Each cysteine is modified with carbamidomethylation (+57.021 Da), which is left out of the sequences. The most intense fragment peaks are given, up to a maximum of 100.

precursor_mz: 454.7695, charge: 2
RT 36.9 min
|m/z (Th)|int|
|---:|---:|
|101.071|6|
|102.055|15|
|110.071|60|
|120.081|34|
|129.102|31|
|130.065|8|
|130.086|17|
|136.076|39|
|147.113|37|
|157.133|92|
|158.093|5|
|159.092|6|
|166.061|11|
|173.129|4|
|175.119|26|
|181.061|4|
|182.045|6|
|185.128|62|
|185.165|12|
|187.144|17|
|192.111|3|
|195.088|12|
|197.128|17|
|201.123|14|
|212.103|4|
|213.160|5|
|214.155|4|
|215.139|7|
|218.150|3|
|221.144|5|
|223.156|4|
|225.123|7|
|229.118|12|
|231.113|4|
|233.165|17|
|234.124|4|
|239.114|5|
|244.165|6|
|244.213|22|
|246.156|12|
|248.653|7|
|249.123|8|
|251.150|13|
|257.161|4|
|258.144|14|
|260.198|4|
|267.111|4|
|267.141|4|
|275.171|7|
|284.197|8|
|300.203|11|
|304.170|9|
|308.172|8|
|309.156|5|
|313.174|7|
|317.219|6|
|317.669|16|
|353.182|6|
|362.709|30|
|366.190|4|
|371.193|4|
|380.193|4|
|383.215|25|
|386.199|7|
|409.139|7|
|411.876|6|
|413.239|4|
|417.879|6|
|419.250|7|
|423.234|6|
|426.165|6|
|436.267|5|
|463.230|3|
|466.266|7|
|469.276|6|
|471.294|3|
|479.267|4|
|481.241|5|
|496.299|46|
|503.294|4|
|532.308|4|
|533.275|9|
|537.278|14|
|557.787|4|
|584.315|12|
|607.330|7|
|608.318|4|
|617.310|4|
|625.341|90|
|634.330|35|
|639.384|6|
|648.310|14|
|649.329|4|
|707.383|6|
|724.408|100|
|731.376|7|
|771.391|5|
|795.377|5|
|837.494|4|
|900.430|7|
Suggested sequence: ALVELHAR, probability 0.99
Molecular formula: C40H69N13O11
Bonds covered: 7 of 7
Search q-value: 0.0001
Measured neutral mass: 907.524 Da
Order not fixed by the main ion series: none
Peak annotations: 102.055: immonium E; 110.071: immonium H; 157.133: a_2+; 158.093: y_1-NH3+; 175.119: y_1+; 185.128: b_2+; 185.165: LV-CO internal; 201.123: VE-CO internal; 213.160: LV internal; 229.118: VE internal; 246.156: y_2+; 248.653: y_4++; 284.197: b_3+; 304.170: y_5-H2O++; 313.174: y_5++; 362.709: y_6++; 366.190: y_3-NH3+; 380.193: ELH internal; 383.215: y_3+; 413.239: b_4+; 419.250: y_7++; 496.299: y_4+; 607.330: y_5-H2O+; 608.318: y_5-NH3+; 625.341: y_5+; 707.383: y_6-NH3+; 724.408: y_6+; 837.494: y_7+
Likely co-fragmented peptide: IHTIEHPNFTR [z=3] - 251.150: b_2+; 423.234: y_3+; 537.278: y_4+; 634.330: y_5+; 771.391: y_6+; 900.430: y_7+

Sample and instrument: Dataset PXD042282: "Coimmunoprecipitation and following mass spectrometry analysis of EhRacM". The sample originates from Entamoeba histolytica HM-1:IMSS. Sample details: strain: HM-1:IMSS; material: trophozoites; genotype: empty vector (pEhEx-HA mock); treatment: DSP crosslinking; medium: BIS medium; extract: anti-HA co-immunoprecipitation eluate. The peptides result from digestion with trypsin. Spectrometer: Orbitrap Fusion Lumos.